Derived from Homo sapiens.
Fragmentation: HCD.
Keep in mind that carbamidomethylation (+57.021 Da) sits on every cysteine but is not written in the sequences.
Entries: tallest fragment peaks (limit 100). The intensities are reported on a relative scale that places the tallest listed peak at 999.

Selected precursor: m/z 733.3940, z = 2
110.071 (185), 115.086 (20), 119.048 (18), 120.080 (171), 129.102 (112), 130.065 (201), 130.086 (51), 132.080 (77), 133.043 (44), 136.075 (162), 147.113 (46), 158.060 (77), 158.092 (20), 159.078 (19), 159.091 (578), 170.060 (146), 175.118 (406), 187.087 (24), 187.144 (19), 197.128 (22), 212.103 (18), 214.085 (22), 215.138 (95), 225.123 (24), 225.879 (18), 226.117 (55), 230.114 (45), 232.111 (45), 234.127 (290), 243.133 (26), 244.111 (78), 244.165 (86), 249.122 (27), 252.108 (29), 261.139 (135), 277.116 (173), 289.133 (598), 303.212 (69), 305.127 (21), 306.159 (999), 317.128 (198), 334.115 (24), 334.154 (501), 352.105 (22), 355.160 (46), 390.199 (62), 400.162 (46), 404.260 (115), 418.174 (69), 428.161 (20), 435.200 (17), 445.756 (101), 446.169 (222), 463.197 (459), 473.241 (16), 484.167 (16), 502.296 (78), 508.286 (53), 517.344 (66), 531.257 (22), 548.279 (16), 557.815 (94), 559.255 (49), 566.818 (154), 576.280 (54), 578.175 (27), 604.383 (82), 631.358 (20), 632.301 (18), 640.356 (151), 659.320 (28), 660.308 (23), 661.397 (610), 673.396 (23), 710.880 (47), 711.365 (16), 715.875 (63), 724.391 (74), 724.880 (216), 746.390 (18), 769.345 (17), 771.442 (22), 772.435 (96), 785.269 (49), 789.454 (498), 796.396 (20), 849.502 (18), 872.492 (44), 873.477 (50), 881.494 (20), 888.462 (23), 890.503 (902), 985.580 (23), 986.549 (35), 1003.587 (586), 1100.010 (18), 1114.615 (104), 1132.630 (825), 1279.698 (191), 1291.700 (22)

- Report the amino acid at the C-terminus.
  Residue: arginine (R).

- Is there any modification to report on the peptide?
  No.

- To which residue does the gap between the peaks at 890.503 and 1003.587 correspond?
  Peak-to-peak difference 113.084; matches leucine or isoleucine (L/I), residue mass 113.084.

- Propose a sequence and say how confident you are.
  WFELTQGSITKR (confident)

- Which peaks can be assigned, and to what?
  120.080,immonium F
158.092,y1-17
159.091,immonium W
175.118,y1
187.144,internal LT-28
197.128,internal LT-18
212.103,internal TQ-18
215.138,internal LT
225.123,internal EL-18
230.114,internal TQ
243.133,internal EL
249.122,internal FE-28
277.116,internal FE
303.212,y2
306.159,a2
334.154,b2
390.199,internal FEL
404.260,y3
435.200,a3
445.756,y8^2
463.197,b3
502.296,y9^2
517.344,y4
557.815,y10-18^2
566.818,y10^2
576.280,b4
640.356,y11^2
659.320,b5-18
661.397,y6
724.391,prec-18^2
724.880,prec-17^2
771.442,y7-18
772.435,y7-17
789.454,y7
872.492,y8-18
873.477,y8-17
890.503,y8
985.580,y9-18
1003.587,y9
1114.615,y10-18
1132.630,y10
1279.698,y11

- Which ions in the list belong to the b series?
  b2, b3 and b4.

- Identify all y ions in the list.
  y1, y2, y3, y4, y6, y7, y8, y9, y10 and y11.

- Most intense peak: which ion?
  The peak at m/z 306.159 is assigned to a2, which represents the first 2 residues (WF), charge 1+, minus CO.